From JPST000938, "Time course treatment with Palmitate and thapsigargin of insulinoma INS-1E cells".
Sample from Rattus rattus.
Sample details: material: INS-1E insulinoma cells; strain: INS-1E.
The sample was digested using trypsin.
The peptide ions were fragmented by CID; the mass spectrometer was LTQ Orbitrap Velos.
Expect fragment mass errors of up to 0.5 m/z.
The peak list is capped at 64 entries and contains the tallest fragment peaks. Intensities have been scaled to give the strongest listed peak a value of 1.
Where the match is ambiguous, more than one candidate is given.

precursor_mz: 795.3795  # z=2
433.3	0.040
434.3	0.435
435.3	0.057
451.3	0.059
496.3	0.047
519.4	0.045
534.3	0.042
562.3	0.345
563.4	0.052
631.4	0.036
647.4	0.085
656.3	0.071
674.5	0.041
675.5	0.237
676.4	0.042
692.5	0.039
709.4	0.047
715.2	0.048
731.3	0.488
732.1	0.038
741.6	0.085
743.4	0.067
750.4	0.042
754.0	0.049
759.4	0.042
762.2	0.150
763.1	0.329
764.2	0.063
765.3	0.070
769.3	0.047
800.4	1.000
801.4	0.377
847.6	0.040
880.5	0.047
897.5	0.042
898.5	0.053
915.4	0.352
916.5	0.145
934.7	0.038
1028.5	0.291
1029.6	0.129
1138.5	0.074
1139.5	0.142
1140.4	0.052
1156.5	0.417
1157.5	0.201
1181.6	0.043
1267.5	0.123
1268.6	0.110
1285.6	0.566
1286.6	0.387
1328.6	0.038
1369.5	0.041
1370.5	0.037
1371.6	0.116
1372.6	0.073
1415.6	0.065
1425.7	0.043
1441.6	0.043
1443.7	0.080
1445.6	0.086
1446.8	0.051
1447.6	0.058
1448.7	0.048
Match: (itraq8)-EQLDGSC(cam)SFSR (0.99)
Formula: C58[13C]7H104N19[15N]O24S
Monoisotopic mass: 1588.7458 Da
Error: -0.9 ppm
Backbone bonds with an ion: 10 of 10
From protein: Cap binding complex dependent translation initiation factor (Ctif, D3ZD47)
Neutral mass: 1588.744 Da
Order not shown by the fragments: none
Labelled peaks: 496.3 (y4); 656.3 (y5); 743.4 (y6); 800.4 (y7); 915.4 (y8); 1028.5 (y9); 1156.5 (y10); 434.3 (b1); 562.3 (b2); 675.5 (b3); 847.6 (b5); 1181.6 (b8); 1328.6 (b9); 1415.6 (b10); 1138.5 (y10-H2O); 1139.5 (y10-NH3); 534.3 (a2); 647.4 (a3); 435.3 (b1 isotope); 563.4 (b2 isotope); 676.4 (b3 isotope); 801.4 (y7 isotope); 1029.6 (y9 isotope); 1140.4 (y10-NH3 isotope); 1157.5 (y10 isotope)